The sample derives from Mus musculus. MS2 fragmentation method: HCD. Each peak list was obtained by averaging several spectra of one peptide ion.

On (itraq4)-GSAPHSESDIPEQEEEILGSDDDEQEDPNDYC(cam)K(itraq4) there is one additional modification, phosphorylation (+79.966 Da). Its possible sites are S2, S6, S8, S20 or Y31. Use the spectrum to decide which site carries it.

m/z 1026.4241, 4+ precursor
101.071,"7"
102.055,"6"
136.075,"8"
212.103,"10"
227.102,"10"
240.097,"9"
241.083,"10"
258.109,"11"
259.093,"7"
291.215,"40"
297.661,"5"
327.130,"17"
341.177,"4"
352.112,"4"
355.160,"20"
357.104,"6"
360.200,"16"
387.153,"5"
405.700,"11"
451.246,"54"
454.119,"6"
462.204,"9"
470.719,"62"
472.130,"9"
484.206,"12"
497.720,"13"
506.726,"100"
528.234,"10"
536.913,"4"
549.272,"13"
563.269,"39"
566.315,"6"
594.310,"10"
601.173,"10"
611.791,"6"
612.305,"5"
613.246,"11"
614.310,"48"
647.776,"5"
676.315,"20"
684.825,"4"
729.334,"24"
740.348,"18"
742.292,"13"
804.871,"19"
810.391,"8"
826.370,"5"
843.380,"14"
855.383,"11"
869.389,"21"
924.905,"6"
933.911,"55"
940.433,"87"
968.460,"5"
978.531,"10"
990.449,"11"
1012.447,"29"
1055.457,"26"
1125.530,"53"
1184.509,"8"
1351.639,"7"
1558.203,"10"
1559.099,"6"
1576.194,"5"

The modification lies on S20, hence (itraq4)-GSAPHSESDIPEQEEEILGS(ph)DDDEQEDPNDYC(cam)K(itraq4). y6 2+ at 470.719, y3 at 614.310 and y6 at 940.433 will fit S20 but will not fit Y31. Localization to S20 is in line with b9 2+ at 506.726, b16 2+ at 933.911 and b10 at 1125.530; localization to S8 is not. A modification at S20 accounts for b9 2+ at 506.726, b16 2+ at 933.911 and b10 at 1125.530, whereas one at S6 does not.

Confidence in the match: 99%
Fragment ions:
506.726,b9 2+
940.433,y6
470.719,y6 2+
933.911,b16 2+
451.246,y2
1125.530,b10
614.310,y3
291.215,y1
563.269,b10 2+
1012.447,b9
1055.457,y7
729.334,y4
869.389,b15 2+
676.315,b12 2+
355.160,int. PEQ
804.871,b14 2+
740.348,b13 2+
327.130,int. DPN
360.200,b3
843.380,y5
742.292,int. PEQEEE
497.720,b9-H2O 2+
484.206,int. PEQE
258.109,int. EQ
990.449,b17 2+
613.246,int. PEQEE
405.700,b7 2+
212.103,int. PN
227.102,int. PE
594.310,b5
241.083,int. EE-H2O
528.234,y7 2+
240.097,int. EQ-H2O
462.204,y6-NH3 2+
1184.509,y8
810.391,b7
136.075,imm Y
1351.639,b12
101.071,imm Q
259.093,int. EE
566.315,a5
611.791,b11 2+
924.905,b16-H2O 2+
102.055,imm E
647.776,y9-H2O 2+
297.661,b5 2+
387.153,int. EQE
341.177,b6 2+